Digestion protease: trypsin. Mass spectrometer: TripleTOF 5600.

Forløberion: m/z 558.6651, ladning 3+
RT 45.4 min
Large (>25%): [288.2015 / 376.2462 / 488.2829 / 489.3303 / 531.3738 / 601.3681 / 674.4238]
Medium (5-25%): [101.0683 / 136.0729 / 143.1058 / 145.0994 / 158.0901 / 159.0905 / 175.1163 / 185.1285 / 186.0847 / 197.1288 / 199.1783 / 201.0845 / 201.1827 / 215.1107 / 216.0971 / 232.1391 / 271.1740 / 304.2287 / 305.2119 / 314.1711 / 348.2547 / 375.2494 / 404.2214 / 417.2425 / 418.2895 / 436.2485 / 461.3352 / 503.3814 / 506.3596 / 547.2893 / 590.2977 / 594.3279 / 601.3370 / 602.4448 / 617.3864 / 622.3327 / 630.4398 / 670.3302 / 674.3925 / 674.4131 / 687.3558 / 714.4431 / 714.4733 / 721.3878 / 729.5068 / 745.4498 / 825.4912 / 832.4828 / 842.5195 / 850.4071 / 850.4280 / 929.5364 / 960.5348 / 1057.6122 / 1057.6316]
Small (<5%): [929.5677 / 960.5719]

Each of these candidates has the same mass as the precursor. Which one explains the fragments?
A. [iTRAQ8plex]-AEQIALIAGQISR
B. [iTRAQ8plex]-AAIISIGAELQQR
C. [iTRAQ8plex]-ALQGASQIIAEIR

C ([iTRAQ8plex]-ALQGASQIIAEIR).

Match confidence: firm
Peak annotations: 158.0901 y1-NH3, 175.1163 y1, 185.1285 internal-IA, 186.0847 internal-QG, 201.0845 internal-AE, 216.0971 internal-SQ, 271.1740 y2-NH3, 288.2015 y2, 305.2119 intact tag, 314.1711 internal-IAE, 348.2547 a1, 376.2462 b1, 417.2425 y3, 461.3352 a2, 488.2829 y4, 489.3303 b2, 601.3681 y5, 617.3864 b3, 674.4131 b4, 714.4431 y6, 745.4498 b5, 825.4912 y7-NH3, 832.4828 b6, 842.5195 y7, 929.5364 y8, 960.5348 b7, 1057.6122 y10